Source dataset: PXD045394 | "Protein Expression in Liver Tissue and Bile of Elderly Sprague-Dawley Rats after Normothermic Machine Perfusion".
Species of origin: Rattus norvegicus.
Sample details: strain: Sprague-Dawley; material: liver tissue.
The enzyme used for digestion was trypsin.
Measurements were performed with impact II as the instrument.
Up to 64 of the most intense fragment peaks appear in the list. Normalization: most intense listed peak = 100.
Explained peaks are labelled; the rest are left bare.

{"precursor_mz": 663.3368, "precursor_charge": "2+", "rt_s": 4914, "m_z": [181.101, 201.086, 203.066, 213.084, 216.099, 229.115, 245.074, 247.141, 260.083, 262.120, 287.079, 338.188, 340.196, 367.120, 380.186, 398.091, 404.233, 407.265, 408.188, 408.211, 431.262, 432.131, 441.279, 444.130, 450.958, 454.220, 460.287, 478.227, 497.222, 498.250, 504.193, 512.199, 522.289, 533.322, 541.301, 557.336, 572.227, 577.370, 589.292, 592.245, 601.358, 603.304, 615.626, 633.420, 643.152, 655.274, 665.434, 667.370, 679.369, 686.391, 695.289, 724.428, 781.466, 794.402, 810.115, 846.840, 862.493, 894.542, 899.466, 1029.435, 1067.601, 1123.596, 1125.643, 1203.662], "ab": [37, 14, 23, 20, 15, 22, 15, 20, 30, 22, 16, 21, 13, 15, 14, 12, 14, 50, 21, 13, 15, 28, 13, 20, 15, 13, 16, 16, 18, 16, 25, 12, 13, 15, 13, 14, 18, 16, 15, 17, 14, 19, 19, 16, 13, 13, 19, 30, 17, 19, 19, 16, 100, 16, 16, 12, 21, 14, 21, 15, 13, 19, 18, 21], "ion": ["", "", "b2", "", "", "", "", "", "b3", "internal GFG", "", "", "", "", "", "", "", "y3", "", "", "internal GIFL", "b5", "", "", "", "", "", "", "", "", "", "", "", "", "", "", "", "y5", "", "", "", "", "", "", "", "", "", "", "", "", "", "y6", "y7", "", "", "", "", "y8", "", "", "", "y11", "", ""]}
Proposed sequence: SDGGDIGFGIFLK
Match confidence: 99%
Formula: C61H92N14O19
Calculated mass: 1324.6663 Da
Mass error: -5.5 ppm
Explained intensity: 27%
Backbone bonds with an ion: 7 of 12
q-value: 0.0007
Observed mass: 1324.659 Da
Specificity: one end was not made by the enzyme
Residues whose order the peaks leave open: S1-D2, G4-D5, G9-I10, F11-K13